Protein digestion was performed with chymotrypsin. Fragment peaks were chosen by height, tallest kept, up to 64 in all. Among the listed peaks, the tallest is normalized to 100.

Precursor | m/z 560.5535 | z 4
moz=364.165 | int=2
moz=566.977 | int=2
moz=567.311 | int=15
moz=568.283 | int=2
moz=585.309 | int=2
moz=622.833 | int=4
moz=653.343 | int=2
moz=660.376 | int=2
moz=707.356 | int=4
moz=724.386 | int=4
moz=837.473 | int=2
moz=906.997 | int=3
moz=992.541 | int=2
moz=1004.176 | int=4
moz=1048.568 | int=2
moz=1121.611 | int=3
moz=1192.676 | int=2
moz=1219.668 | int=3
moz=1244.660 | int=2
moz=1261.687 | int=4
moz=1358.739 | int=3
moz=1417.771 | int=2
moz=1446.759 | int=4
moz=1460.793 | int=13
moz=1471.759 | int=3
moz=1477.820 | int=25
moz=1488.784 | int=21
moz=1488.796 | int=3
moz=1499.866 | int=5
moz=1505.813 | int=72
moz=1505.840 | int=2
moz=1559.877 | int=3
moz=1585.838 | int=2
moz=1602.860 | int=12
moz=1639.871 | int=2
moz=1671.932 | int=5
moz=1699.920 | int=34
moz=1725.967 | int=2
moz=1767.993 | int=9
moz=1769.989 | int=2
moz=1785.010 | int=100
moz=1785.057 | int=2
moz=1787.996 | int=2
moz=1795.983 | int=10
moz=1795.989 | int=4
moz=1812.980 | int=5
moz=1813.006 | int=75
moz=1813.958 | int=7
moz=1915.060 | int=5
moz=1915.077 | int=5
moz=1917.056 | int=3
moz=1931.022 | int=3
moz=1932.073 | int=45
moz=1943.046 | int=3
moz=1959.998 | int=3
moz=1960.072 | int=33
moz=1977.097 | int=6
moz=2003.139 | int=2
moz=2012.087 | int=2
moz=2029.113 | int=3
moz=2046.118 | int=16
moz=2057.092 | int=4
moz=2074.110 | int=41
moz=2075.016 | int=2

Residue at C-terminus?
F = phenylalanine.

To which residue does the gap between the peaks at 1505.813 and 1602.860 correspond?
The observed gap, 97.047, agrees with the residue mass of proline (P), 97.053.

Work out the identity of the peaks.
* 653.343 = y11 2+
* 1671.932 = y14
* 568.283 = b5
* 724.386 = b6
* 837.473 = b7
* 1048.568 = b9
* 1261.687 = b11
* 1358.739 = b12
* 1505.813 = b13
* 1602.860 = b14
* 1699.920 = b15
* 567.311 = b15 3+
* 1813.006 = b16
* 906.997 = b16 2+
* 1960.072 = b17
* 2074.110 = b18
* 707.356 = b6-NH3
* 1244.660 = b11-NH3
* 622.833 = b11-NH3 2+
* 1488.784 = b13-NH3
* 1585.838 = b14-NH3
* 1795.983 = b16-NH3
* 1943.046 = b17-NH3
* 2057.092 = b18-NH3
* 1477.820 = a13
* 1785.010 = a16
* 1932.073 = a17
* 2046.118 = a18

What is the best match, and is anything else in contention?
REPNARLPNGRPFPPLFNF
Confidence: near certain
Other contenders: -

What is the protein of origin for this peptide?
Shaggy-related protein kinase eta (ASK7, Q39011), residues 328 to 346; the same sequence is also encoded elsewhere (other genes: 2).

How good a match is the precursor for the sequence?
Using the theoretical m/z of 560.5525, one obtains an error of +1.7 ppm.

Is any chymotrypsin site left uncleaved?
Yes, 2: after L16 and F17.

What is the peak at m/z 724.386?
The peak at m/z 724.386 is b6: the first 6 residues (REPNAR), charge 1+.